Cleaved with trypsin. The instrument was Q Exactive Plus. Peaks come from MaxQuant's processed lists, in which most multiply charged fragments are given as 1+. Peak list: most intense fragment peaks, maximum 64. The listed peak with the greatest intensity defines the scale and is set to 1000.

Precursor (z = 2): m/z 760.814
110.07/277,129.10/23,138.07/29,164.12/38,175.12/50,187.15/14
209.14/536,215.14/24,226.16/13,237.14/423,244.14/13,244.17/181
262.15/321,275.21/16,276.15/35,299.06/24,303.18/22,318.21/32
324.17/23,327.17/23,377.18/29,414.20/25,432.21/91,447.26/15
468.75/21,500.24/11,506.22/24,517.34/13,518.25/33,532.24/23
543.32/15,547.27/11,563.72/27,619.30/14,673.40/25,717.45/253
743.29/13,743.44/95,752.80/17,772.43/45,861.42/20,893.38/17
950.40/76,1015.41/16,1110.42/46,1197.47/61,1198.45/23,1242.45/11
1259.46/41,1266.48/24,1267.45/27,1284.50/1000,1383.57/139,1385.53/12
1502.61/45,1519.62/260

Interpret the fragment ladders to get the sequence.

Precursor m/z 760.814 at 2+ works out to 1519.613 Da neutral mass.

Starting from water plus a proton (19.018), the y series reads from the C-terminus:
y1 175.12: +156.10 = R
y2 262.15: +87.03 = S
y3 377.18: +115.03 = D
y4 506.22: +129.04 = E
y5 619.30: +113.08 = L/I
y7 893.38: +274.08 = possibly C(+57.02) + N (order not shown)
y8 950.40: +57.02 = G
y9 1110.42: +160.02 = C(+57.02)
y10 1197.47: +87.05 = S
y11 1284.50: +87.03 = S
y12 1383.57: +99.07 = V
From the last y ion to the intact peptide (MH+): 137.05 = H

In the b series, reading runs from the N-terminus and begins at a proton (1.007):
b2 237.14: +236.13 = possibly H + V (order not shown)
b3 324.17: +87.03 = S
b 1015.41: +691.24 = residues not identified by this step
b 1259.46: +244.05 = possibly D + E (order not shown)
MH+ less water exceeds the last b ion by 243.15, corresponding to possibly R + S (order not shown)

That gives HVSSC(+57.02)G[gap 274.08]LEDSR; these steps do not settle the rest. Any L could be I.

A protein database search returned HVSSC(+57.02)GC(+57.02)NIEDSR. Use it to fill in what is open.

274.08: C(+57.02)N, 274.074 by calculation
Calculated mass 1519.614 Da; observed 1519.613 Da.

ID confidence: 0.99
Annotation: 110.07 immonium H, 175.12 y1+, 209.14 a2+, 237.14 b2+, 244.14 y2-H2O+, 262.15 y2+, 324.17 b3+, 377.18 y3+, 506.22 y4+, 563.72 b10-H2O++, 619.30 y5+, 893.38 y7+, 950.40 y8+, 1015.41 b9+, 1110.42 y9+, 1197.47 y10+, 1242.45 b11-NH3+, 1259.46 b11+, 1266.48 y11-H2O+, 1267.45 y11-NH3+, 1284.50 y11+, 1383.57 y12+